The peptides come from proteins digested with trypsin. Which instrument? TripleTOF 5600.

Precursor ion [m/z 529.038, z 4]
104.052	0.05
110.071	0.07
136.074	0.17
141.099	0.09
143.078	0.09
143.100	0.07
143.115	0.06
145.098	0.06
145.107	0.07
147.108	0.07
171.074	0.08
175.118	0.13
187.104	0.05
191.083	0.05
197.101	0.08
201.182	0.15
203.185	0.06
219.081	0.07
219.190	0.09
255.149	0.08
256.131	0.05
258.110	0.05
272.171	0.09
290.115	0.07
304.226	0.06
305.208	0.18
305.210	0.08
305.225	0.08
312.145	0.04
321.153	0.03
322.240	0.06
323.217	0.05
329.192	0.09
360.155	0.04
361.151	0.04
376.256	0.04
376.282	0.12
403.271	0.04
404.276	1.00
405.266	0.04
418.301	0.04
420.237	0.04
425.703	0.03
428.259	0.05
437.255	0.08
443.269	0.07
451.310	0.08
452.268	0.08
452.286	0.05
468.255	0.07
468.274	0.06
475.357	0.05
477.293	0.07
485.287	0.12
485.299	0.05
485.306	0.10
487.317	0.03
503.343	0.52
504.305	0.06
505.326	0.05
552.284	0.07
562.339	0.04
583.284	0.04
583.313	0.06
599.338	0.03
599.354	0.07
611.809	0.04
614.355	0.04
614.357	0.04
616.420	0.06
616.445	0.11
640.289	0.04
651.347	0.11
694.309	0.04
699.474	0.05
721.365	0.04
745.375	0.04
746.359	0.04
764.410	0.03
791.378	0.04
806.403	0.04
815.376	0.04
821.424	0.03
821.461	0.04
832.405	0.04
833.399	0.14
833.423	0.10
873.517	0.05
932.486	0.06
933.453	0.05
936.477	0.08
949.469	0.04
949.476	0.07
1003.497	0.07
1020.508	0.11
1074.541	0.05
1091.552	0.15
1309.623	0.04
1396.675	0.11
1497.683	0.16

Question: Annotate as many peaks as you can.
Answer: 104.052 imm M | 136.074 imm Y | 175.118 y1 | 255.149 y2-17 | 272.171 y2 | 290.115 SMA internal | 305.210 tag ion | 361.151 SMAA internal | 376.282 a1 | 404.276 b1 | 425.703 y7^2+ | 468.274 y4-17 | 475.357 a2 | 485.299 y4 | 503.343 b2 | 583.284 y5-17 | 611.809 y11^2+ | 616.445 b3 | 699.474 b4-18 | 745.375 y6-18 | 746.359 y6-17 | 832.405 y7-18 | 833.399 y7-17 | 873.517 b6-18 | 949.476 y8 | 1003.497 y9-17 | 1020.508 y9 | 1074.541 y10-17 | 1091.552 y10 | 1309.623 y12 | 1396.675 y13 | 1497.683 y14

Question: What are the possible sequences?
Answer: (+304.21)-VVLTSSMAAVSYDGRPR
Assignment confidence: 99%

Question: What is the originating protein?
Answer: NAD-dependent epimerase/dehydratase domain-containing protein (Ahy_A03g013821, A0A445DW95), residues 124 to 140.

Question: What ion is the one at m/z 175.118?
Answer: The signal at m/z 175.118 corresponds to y1, namely the last residue (R), charge 1+.

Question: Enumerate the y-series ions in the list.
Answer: y1, y2, y4, y7, y8, y9, y10, y11, y12, y13 and y14.

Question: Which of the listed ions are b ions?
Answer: b1, b2 and b3.